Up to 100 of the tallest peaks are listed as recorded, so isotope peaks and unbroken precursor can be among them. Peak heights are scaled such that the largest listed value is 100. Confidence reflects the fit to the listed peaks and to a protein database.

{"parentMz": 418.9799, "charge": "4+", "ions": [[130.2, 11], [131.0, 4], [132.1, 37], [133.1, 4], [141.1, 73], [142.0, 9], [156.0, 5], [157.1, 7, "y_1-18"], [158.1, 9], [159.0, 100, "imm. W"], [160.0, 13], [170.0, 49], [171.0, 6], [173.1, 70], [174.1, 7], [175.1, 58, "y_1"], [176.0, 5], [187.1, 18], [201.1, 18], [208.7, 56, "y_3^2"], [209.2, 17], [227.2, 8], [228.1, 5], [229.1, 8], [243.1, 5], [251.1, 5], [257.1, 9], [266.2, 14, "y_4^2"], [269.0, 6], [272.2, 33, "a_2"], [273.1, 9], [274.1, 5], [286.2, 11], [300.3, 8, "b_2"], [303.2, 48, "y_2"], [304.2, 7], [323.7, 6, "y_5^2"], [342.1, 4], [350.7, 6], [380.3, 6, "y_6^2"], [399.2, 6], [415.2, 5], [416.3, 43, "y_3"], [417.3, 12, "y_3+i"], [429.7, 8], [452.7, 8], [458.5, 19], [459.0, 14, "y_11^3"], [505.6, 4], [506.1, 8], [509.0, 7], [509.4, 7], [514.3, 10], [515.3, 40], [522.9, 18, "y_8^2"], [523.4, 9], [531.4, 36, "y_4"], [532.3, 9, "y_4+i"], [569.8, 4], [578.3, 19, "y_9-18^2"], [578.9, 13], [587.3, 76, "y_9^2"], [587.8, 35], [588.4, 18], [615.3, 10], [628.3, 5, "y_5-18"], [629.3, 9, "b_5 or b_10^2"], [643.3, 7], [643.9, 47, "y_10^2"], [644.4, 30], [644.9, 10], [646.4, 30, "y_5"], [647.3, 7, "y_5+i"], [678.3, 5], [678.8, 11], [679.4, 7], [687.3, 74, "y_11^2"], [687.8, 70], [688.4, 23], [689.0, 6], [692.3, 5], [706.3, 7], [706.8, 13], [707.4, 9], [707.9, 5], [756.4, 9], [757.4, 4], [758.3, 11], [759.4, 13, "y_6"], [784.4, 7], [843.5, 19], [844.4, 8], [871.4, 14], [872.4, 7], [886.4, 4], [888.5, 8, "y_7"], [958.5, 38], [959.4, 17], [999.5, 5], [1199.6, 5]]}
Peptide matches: {"LWSLERELDDLKR": "99%"}
Mods: none | Molecular formula: C74H121N21O23 | Theoretical neutral mass: 1671.8944 Da | Intensity explained: 43% | Order not shown by the fragments: L1-W2

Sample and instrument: Taxonomy: Homo sapiens. Recorded for this sample: material: cervical cytology cells (ThinPrep liquid-based sample); method: Orbitrap Fusion, DDA. The protease used was trypsin. The fragment scans are low resolution (about ±0.5 m/z).